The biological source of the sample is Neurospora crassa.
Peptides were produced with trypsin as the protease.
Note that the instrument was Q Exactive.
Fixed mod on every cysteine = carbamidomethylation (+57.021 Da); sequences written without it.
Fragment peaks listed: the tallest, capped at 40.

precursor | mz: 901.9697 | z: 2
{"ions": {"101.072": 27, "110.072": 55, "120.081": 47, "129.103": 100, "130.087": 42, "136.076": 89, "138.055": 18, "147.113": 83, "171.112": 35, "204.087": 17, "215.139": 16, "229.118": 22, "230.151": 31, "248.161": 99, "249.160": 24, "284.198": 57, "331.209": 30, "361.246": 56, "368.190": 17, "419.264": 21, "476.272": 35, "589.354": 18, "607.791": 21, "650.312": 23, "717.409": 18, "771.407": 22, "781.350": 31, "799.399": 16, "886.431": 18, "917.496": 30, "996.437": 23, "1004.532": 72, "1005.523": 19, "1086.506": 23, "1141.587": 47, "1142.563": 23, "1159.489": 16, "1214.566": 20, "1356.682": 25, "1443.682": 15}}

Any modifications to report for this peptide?
No modification to report.

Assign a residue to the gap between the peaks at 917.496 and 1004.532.
The two peaks differ by 87.036; this matches serine (S), residue mass 87.032.

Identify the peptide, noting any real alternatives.
LGLYSQHSAEQLDLTK
Estimated probability: 0.99

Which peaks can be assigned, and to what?
* 147.113 = y1
* 248.161 = y2
* 361.246 = y3
* 476.272 = y4
* 589.354 = y5
* 717.409 = y6
* 917.496 = y8
* 1004.532 = y9
* 1141.587 = y10
* 1356.682 = y12
* 171.112 = b2
* 284.198 = b3
* 799.399 = b7
* 886.431 = b8
* 1086.506 = b10
* 1214.566 = b11
* 607.791 = b11 2+
* 129.103 = y1-H2O
* 130.087 = y1-NH3
* 230.151 = y2-H2O
* 215.139 = internal LT
* 229.118 = internal LD
* 101.072 = Q immonium
* 110.072 = H immonium
* 136.076 = Y immonium

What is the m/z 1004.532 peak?
For m/z 1004.532, the assignment is y9: the last 9 residues (SAEQLDLTK), charge 1+.

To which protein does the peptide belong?
ATP-binding cassette sub-family F member 2 (NCU08920, Q1K670), residues 459 to 474.

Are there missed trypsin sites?
Missed cleavages: none.